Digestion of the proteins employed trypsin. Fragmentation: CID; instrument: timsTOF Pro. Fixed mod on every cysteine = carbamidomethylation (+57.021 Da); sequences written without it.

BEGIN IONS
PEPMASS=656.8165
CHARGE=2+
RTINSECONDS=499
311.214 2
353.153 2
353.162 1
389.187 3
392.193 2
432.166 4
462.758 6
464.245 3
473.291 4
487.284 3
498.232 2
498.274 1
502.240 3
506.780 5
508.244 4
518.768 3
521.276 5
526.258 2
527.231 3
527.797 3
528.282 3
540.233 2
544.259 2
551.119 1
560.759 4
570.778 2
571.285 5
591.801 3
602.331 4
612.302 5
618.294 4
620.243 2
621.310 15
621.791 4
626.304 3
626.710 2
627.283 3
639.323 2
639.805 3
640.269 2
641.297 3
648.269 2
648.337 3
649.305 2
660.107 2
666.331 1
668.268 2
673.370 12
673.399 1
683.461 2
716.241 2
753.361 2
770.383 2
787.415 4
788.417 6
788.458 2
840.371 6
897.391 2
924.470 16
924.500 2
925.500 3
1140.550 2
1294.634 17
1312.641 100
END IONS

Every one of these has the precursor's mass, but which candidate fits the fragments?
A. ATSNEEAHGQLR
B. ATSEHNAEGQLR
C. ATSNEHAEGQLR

The peptide is ATSEHNAEGQLR (B).

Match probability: 99%
Peak assignments: [(473.291, "y4"), (602.331, "y5 +E"), (673.370, "y6 +A"), (787.415, "y7 +N"), (924.470, "y8 +H"), (1140.550, "y10 +SE"), (570.778, "y10++"), (621.310, "y11++ +T"), (640.269, "b6"), (770.383, "y7-NH3"), (612.302, "y11-H2O++"), (560.759, "b11-H2O++"), (1312.641, "precursor")]